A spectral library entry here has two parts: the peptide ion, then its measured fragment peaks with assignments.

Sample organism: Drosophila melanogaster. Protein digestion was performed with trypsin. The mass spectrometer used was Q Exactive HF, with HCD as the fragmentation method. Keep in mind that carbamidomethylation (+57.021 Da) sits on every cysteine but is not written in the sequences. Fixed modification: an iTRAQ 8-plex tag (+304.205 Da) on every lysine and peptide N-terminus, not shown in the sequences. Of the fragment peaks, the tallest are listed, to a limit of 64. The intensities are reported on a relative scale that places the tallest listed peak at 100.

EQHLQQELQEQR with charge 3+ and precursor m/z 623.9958
1058.510=9 y8+
1041.481=6 y8-NH3+
930.458=11 y7+
802.396=8 y6+
699.364=9 b3+
673.353=8 y5+
671.367=5 a3+
575.846=4
562.305=40 b2+
534.311=6 a2+
451.315=19
435.246=5
434.248=23 b1+
432.211=4 y3+
406.728=5 b4++
406.252=5 a1+
362.226=4
350.185=22 b3++
348.249=4
336.189=7
305.206=11 cleaved tag
303.174=15 y2+
299.058=4
258.105=4
242.148=4
240.095=8
239.092=5
225.040=5
221.192=8
219.191=24
205.188=7
203.182=12
201.181=33
195.127=4
188.109=5
175.117=26 y1+
166.100=50
165.116=10
163.109=10
163.096=29
162.093=17
161.109=17
160.086=15
159.102=7
158.091=6 y1-NH3+
158.079=7
157.096=5
153.108=9
149.114=5
147.107=13
145.108=14
145.098=5
143.099=19
141.101=9
141.092=6
139.086=6
136.074=5
131.088=4
130.067=7
129.065=5
112.086=5 imm R-NH3
110.070=100 imm H
102.054=7 imm E
101.070=14 imm Q
Confidence in the match: 99%